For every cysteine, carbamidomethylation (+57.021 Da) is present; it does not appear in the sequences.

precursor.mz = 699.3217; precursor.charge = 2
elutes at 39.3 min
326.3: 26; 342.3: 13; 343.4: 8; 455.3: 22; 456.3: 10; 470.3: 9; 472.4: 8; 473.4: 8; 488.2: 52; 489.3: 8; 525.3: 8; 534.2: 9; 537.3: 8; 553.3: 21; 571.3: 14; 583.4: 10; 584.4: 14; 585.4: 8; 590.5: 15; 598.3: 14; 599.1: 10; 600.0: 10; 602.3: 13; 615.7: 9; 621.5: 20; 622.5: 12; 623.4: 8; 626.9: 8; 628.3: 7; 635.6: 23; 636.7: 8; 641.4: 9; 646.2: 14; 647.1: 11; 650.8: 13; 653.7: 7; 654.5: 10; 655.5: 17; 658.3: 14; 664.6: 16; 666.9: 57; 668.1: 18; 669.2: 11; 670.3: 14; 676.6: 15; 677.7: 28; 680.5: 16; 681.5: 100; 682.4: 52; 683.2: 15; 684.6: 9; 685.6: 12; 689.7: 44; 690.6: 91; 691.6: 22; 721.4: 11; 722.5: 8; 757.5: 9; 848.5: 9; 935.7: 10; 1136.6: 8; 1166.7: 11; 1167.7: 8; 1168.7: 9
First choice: unassigned

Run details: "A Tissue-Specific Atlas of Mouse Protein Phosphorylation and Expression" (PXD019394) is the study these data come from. In terms of species, the sample is from Mus musculus. Recorded for this sample: run type: fraction series; material: brain; extract: whole proteome, in-gel tryptic digest; fraction: 2. Digested with trypsin. Fragmentation: CID; instrument: LTQ Orbitrap. Fragment tolerance: 0.5 m/z.